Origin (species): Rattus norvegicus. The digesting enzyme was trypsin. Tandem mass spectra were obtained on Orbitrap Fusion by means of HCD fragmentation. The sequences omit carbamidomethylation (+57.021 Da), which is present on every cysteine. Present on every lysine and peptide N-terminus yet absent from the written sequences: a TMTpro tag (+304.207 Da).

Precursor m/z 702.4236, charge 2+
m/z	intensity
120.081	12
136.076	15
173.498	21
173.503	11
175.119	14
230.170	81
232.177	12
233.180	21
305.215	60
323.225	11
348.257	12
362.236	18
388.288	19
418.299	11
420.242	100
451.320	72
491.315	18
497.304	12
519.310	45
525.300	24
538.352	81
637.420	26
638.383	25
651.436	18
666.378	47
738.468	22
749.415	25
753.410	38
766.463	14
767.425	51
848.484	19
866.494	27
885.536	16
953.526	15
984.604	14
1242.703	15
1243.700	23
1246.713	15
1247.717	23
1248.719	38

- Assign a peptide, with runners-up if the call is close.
  DVFTVSK [99%]

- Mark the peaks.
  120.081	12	F immonium
136.076	15	unknown
173.498	21	unknown
173.503	11	unknown
175.119	14	unknown
230.170	81	unknown
232.177	12	unknown
233.180	21	unknown
305.215	60	whole tag
323.225	11	unknown
348.257	12	unknown
362.236	18	unknown
388.288	19	unknown
418.299	11	unknown
420.242	100	b1
451.320	72	y1
491.315	18	a2
497.304	12	unknown
519.310	45	b2
525.300	24	unknown
538.352	81	y2
637.420	26	y3
638.383	25	a3
651.436	18	unknown
666.378	47	b3
738.468	22	y4
749.415	25	b4-H2O
753.410	38	unknown
766.463	14	unknown
767.425	51	b4
848.484	19	b5-H2O
866.494	27	b5
885.536	16	y5
953.526	15	b6
984.604	14	y6
1242.703	15	unknown
1243.700	23	unknown
1246.713	15	unknown
1247.717	23	unknown
1248.719	38	unknown

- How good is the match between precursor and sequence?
  A theoretical m/z of 702.4231 puts the error at +0.7 ppm.